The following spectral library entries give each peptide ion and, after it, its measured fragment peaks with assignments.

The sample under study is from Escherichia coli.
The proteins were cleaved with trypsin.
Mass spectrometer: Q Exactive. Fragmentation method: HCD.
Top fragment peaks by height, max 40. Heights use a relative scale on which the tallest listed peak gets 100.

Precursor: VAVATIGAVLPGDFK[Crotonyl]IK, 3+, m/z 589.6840
102.06:10
120.08:8 immonium F
129.10:8 y1-H2O
143.12:19 a2
147.11:9 y1
152.11:56
171.11:27 b2
201.09:8
228.13:7 int GAV
270.11:11 int PGD
270.18:7 b3
325.19:11
341.22:9 b4
343.20:8 int AVAT
344.20:17 int FK[Crotonyl]
417.18:8 int PGDF
424.26:15 b5-H2O
434.20:7
436.75:63 y7 2+
438.27:8
442.27:7 b5
456.32:11
495.29:15
513.30:8
537.34:10 b6-H2O
552.32:7
566.33:9
584.34:9
594.36:17 b7-H2O
603.39:18 y4
612.37:13 b7
613.30:32 int PGDFK[Crotonyl]
665.40:25 b8-H2O
683.41:14 b8
718.41:8 y5
726.38:16 int PGDFK[Crotonyl]I
775.43:28 y6
793.46:11
872.49:100 y7
985.58:9 y8
Certainty: firm, 99%

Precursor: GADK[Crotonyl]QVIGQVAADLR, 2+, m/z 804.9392
110.07:2
120.08:4
129.10:2
152.11:100
169.13:9
175.12:5 y1
249.12:5
261.12:2
288.20:24 y2
298.14:3
312.16:5
316.20:5
325.19:6
344.20:5
360.22:4
421.72:3
422.20:2 b4-H2O
424.25:3 int K[Crotonyl]QV
440.21:11 b4
455.23:34
473.24:16
474.26:7 b9-H2O 2+
491.26:4
545.31:11 y5
568.27:4 b5
644.37:5 y6
667.34:4 b6
674.35:4
745.38:3
772.43:3 y7
825.41:4
829.45:28 y8
842.44:32
942.54:22 y9
989.50:15
991.50:2
1041.60:11 y10
1136.58:8
1152.62:3
1169.66:8 y11
Certainty: firm, 99%

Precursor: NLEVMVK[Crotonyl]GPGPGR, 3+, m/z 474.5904
104.05:4 immonium M
110.07:7
120.08:18
127.09:5
129.10:9
130.09:6
133.06:5
133.09:10
136.08:19
147.11:9
152.11:100
155.08:5
155.12:5
169.13:7
175.12:11 y1
183.11:6
187.14:7
200.14:19 a2
201.12:6
203.12:4
215.14:5
228.13:13 b2
231.12:4
242.14:6 y5 2+
251.10:19
260.20:5
294.18:5
310.21:4
329.19:8 y3
357.18:9 b3
386.22:12 y4
409.28:6
456.25:8 b4
472.35:5
483.27:21 y5
540.29:42 y6
623.36:5
639.39:8
668.47:8
736.42:14
Certainty: firm, 99%

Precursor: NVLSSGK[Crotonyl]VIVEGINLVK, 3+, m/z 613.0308
102.07:12
124.08:9
127.09:6
133.09:74
141.10:8
147.11:10 y1
152.11:100
155.10:10
169.10:10
177.11:26
185.16:11 int VL-CO
186.12:71 a2
199.18:5
213.16:7 int VL
214.12:35 b2
221.14:6
227.18:6
246.18:6 y2
251.15:12
254.15:6 int GK[Crotonyl]
285.16:6 int GIN
327.20:16 b3
341.18:10 int SGK[Crotonyl]
428.21:8 int SSGK[Crotonyl]
473.31:9 y4
509.27:6
527.28:10
575.31:6
620.32:10
640.37:7
643.41:24 y6
709.86:8
754.42:11
772.46:28 y7
803.45:6
853.48:8 b8
871.52:29 y8
984.61:21 y9
1083.67:7 y10
1239.62:6
Certainty: firm, 99%

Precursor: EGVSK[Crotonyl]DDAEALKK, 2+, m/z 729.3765
129.10:43 y1-H2O
130.09:11 y1-NH3
147.11:20 y1
152.11:100
169.06:10 b2-H2O
169.13:5
175.12:13
187.07:41 b2
240.13:16
242.19:7 int LK
257.20:6 y2-H2O
258.14:7 a3
266.15:13 int SK[Crotonyl]-H2O
268.13:9 b3-H2O
275.21:28 y2
284.16:12 int SK[Crotonyl]
286.14:9 b3
312.15:6 int K[Crotonyl]D
334.19:6
337.15:5
354.18:5
355.16:8 b4-H2O
387.15:5 int DAEA
388.29:10 y3
399.19:9 int SK[Crotonyl]D
459.33:16 y4
502.18:7
533.27:9
543.30:11 y9 2+
577.81:5 y10-H2O 2+
586.81:30 y10 2+
588.37:6 y5
659.41:16 y6
711.37:5
712.36:8
720.37:17 precursor-H2O 2+
774.44:18 y7
889.46:55 y8
1085.58:16 y9
1172.62:35 y10
Certainty: firm, 99%

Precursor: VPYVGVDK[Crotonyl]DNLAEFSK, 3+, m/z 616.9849
110.07:11
120.08:16 immonium F
129.10:21 y1-H2O
130.07:4
130.09:5 y1-NH3
136.08:12 immonium Y
147.11:9 y1
152.11:100
169.13:10 a2
175.12:6
185.13:4 int LA
197.13:10 b2
201.09:4 int AE
216.13:4 y2-H2O
233.13:8 int PY-CO
234.15:16 y2
235.12:4
235.15:4
260.14:5
261.12:12 int PY
288.13:4
312.16:8 int DK[Crotonyl]
345.16:4
360.19:15 b3
381.21:14 y3
417.21:4 int PYVG
459.26:6 b4
488.29:4 a5
492.25:5 y4-H2O
510.26:11 y4
516.28:11 b5
581.29:28 y5
615.35:7 b6
631.31:4 int PYVGVD
694.38:8 y6
730.37:7 b7
747.41:14
808.42:7 y7
906.42:5 y8-NH3
923.45:6 y8
Certainty: firm, 99%